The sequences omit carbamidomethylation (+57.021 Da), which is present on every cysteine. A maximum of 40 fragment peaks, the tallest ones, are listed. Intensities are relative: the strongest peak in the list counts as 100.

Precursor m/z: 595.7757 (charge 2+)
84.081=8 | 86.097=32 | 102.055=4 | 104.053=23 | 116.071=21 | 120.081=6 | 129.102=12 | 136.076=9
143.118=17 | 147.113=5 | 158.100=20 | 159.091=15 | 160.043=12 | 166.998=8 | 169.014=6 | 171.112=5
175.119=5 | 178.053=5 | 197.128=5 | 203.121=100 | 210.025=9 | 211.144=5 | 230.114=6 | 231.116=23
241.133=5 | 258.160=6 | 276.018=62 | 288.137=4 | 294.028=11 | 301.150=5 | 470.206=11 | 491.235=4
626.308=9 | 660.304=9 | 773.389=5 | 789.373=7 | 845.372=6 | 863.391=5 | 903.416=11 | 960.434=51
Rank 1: MVGNYRPPCP
How sure: 0.99
Close rivals: nothing close
Modifications: only the fixed ones
Calculated monoisotopic mass: 1189.5372 Da
Precursor mass error: -0.3 ppm
Matched intensity: 48%
Measured neutral mass: 1189.537 Da
Peak identities:
84.081=8 ? | 86.097=32 ? | 102.055=4 ? | 104.053=23 immonium M | 116.071=21 y1 | 120.081=6 ? | 129.102=12 ? | 136.076=9 immonium Y
143.118=17 ? | 147.113=5 ? | 158.100=20 ? | 159.091=15 ? | 160.043=12 ? | 166.998=8 ? | 169.014=6 ? | 171.112=5 ?
175.119=5 ? | 178.053=5 ? | 197.128=5 ? | 203.121=100 a2 | 210.025=9 ? | 211.144=5 ? | 230.114=6 ? | 231.116=23 b2
241.133=5 ? | 258.160=6 ? | 276.018=62 ? | 288.137=4 b3 | 294.028=11 ? | 301.150=5 ? | 470.206=11 y4 | 491.235=4 GNYR internal
626.308=9 y5 | 660.304=9 ? | 773.389=5 ? | 789.373=7 y6 | 845.372=6 ? | 863.391=5 ? | 903.416=11 y7 | 960.434=51 y8

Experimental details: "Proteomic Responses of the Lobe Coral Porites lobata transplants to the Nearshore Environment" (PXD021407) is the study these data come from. Sample species: Porites lobata. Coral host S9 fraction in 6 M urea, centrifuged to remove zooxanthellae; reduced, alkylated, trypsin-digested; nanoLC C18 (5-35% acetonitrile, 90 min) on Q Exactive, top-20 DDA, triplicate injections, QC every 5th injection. Sample conditions: material: coral fragment; extract: host S9 post-mitochondrial protein fraction, tryptic digest. Peptides were produced with trypsin as the protease. Mass spectrometer: Q Exactive. Fragmentation method: HCD.